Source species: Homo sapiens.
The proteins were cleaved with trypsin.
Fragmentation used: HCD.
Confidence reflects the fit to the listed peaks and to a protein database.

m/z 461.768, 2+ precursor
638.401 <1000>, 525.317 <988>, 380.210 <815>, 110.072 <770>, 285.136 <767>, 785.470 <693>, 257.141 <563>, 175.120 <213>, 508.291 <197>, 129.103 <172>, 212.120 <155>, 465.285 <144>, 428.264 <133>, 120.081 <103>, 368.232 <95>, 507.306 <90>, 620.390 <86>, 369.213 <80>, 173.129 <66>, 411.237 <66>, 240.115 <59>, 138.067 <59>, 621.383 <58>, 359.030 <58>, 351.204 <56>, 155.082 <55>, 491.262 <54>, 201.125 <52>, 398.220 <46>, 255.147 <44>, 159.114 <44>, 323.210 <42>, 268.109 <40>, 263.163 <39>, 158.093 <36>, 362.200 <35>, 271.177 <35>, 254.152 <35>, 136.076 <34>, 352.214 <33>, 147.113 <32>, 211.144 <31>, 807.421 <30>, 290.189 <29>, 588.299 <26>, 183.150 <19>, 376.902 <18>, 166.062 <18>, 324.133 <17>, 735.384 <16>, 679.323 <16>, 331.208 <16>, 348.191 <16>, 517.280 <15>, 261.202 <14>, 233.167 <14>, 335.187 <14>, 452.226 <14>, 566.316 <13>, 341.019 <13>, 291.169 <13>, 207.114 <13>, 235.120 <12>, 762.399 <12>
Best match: HFLPPGVR (prob. 99%)
Mods: none | Intensity explained: 78% | Cleavages seen: 6 of 7 | Source protein: Peroxisomal succinyl-coenzyme A thioesterase (ACOT4, Q8N9L9) | Residues: 128-135
Annotated peaks:
638.401 <1000> y6, 525.317 <988> y5, 380.210 <815> b3-H2O, 110.072 <770> imm H, 285.136 <767> b2, 785.470 <693> y7, 257.141 <563> a2, 175.120 <213> y1, 508.291 <197> y5-NH3, 129.103 <172> ?, 212.120 <155> ?, 465.285 <144> ?, 428.264 <133> y4, 120.081 <103> imm F, 368.232 <95> ?, 507.306 <90> ?, 620.390 <86> ?, 369.213 <80> ?, 173.129 <66> ?, 411.237 <66> y4-NH3, 240.115 <59> ?, 138.067 <59> ?, 621.383 <58> ?, 359.030 <58> ?, 351.204 <56> internal-PPGV, 155.082 <55> internal-PG, 491.262 <54> ?, 201.125 <52> ?, 398.220 <46> b3, 255.147 <44> ?, 159.114 <44> ?, 323.210 <42> ?, 268.109 <40> ?, 263.163 <39> y5^2, 158.093 <36> y1-NH3, 362.200 <35> ?, 271.177 <35> ?, 254.152 <35> internal-PGV, 136.076 <34> ?, 352.214 <33> ?, 147.113 <32> ?, 211.144 <31> internal-LP, 807.421 <30> ?, 290.189 <29> ?, 588.299 <26> ?, 183.150 <19> internal-LP-CO, 376.902 <18> ?, 166.062 <18> ?, 324.133 <17> ?, 735.384 <16> ?, 679.323 <16> ?, 331.208 <16> y3, 348.191 <16> ?, 517.280 <15> ?, 261.202 <14> ?, 233.167 <14> ?, 335.187 <14> ?, 452.226 <14> ?, 566.316 <13> ?, 341.019 <13> ?, 291.169 <13> ?, 207.114 <13> ?, 235.120 <12> ?, 762.399 <12> ?